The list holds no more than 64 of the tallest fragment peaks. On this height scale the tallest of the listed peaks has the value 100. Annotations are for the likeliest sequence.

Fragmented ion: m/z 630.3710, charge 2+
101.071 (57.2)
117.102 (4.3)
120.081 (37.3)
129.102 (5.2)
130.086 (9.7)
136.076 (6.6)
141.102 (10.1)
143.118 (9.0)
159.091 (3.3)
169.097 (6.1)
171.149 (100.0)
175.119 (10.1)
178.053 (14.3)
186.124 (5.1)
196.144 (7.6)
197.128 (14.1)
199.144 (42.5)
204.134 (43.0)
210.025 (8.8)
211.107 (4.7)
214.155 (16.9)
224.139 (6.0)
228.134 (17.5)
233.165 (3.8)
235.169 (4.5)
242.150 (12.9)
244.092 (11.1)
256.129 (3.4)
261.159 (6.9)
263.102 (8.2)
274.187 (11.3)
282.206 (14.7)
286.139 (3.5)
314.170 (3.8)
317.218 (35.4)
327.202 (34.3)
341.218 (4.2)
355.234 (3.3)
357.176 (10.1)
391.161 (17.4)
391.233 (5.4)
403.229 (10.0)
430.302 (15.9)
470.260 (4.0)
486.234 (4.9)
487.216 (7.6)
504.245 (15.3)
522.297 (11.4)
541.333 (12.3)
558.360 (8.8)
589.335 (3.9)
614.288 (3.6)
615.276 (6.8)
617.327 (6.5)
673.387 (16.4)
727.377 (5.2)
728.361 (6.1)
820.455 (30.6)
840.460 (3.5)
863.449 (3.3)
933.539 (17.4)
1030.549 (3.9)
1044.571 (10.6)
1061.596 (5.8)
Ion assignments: nothing assigned
Peptide call: none found

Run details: This sample is of Macrostomum lignano origin. The study identifies the proteins behind temporary adhesion in the flatworm Macrostomum lignano. Adhesive footprints from intact and tail-amputated worms, deglycosylated tail tissue, and lectin PNA pull-downs with blocked-lectin controls were analysed by LC-MS/MS after digestion with different proteases. Sample details: strain: DV1; material: adhesive footprints. Cleaved with trypsin. Spectra from Q Exactive, fragmentation method HCD.